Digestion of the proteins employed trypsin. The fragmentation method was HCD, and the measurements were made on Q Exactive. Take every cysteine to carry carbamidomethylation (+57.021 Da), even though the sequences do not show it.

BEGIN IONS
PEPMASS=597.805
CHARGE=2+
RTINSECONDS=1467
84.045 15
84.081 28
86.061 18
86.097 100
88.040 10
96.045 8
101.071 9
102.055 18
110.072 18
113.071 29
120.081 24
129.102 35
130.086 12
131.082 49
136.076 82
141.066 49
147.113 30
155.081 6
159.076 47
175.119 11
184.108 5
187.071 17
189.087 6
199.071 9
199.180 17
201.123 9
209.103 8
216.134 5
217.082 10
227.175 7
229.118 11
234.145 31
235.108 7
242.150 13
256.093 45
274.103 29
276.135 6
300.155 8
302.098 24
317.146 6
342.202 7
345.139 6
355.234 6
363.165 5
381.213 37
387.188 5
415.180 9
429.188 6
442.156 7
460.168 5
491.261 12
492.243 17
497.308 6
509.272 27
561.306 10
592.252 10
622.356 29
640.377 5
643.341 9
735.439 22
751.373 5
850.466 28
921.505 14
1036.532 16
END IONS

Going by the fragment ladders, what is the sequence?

The precursor appears at m/z 597.805 with charge 2+; its neutral mass is 1193.595 Da.

Start at 19.018 (water plus a proton) and follow the y series from the C-terminus:
y1 147.113: +128.095 = K
y2 234.145: +87.032 = S
y3 381.213: +147.068 = F
y4 509.272: +128.059 = Q
y5 622.356: +113.084 = L/I
y6 735.439: +113.083 = L/I
y7 850.466: +115.027 = D
y8 921.505: +71.039 = A
y9 1036.532: +115.027 = D
Difference between MH+ and the last y ion: 158.07 = a gap that fits A + S, or G + T (order open)

Beginning at a proton (1.007), read the b ions from the N-terminus:
b2 159.076: +158.069 = a gap that fits A + S, or G + T (order open)
b3 274.103: +115.027 = D
b4 345.139: +71.036 = A
b5 460.168: +115.029 = D

So far the sequence reads <158.069>DADLLQFSK, with masses in place of the unread parts. Mass does not tell L from I, so L stands for either.

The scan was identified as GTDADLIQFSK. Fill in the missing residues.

- GT: calculated 158.069, observed 158.069
Its calculated mass is 1193.593 Da, and the precursor gives 1193.595.

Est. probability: 99%
Assignments: 84.045 immonium Q-NH3; 84.081 immonium K-NH3; 86.097 immonium L/I; 88.040 immonium D; 101.071 immonium Q; 120.081 immonium F; 129.102 y1-H2O; 130.086 y1-NH3; 131.082 a2; 141.066 b2-H2O; 147.113 y1; 159.076 b2; 187.071 int DA; 189.087 int TD-CO; 199.071 int TD-H2O; 199.180 int LI-CO; 201.123 int DL-CO; 216.134 y2-H2O; 217.082 int TD; 227.175 int LI; 229.118 int DL; 234.145 y2; 235.108 int FS; 242.150 int IQ; 256.093 b3-H2O; 274.103 b3; 276.135 int QF; 300.155 int ADL; 302.098 int DAD; 317.146 a4; 342.202 int DLI; 345.139 b4; 355.234 int LIQ; 363.165 int QFS; 381.213 y3; 415.180 int DADL; 442.156 b5-H2O; 460.168 b5; 491.261 y4-H2O; 492.243 y4-NH3; 509.272 y4; 622.356 y5; 735.439 y6; 850.466 y7; 921.505 y8; 1036.532 y9